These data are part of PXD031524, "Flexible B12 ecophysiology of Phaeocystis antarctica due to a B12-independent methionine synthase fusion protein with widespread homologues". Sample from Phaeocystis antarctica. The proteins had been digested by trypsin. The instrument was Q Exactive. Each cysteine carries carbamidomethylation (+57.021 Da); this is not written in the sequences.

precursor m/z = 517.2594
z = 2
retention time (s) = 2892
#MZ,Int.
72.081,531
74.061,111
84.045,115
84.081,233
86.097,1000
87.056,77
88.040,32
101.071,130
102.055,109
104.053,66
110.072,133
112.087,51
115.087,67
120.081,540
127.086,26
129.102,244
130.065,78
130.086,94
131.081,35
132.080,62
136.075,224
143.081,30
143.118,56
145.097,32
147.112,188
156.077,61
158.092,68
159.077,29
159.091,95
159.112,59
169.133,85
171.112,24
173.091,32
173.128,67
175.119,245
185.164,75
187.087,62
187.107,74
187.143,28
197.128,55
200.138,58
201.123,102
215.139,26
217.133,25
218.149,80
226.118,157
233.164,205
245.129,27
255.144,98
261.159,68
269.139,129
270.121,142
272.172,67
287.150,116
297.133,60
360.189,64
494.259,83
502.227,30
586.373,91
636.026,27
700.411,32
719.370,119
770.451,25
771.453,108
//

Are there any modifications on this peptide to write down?
Modifications to report: none.

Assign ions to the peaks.
E-18 immonium	84.05
K-17 immonium	84.08
a1	101.07
E immonium	102.06
F immonium	120.08
y1-18	129.10
y1-17	130.09
y1	147.11
W immonium	159.09
y2-18	200.14
y2-17	201.12
y2	218.15
a2	287.15
b2-18	297.13
y6(2+)	360.19
y4	494.26
int. PQFE	502.23
y6	719.37

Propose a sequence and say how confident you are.
QWPQFEAK
Posterior probability: 98%

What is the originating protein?
UTP--glucose-1-phosphate uridylyltransferase (PANT1444_LOCUS7698, A0A7S0EGG7), residues 18 to 25.

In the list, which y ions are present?
y1, y2, y4 and y6.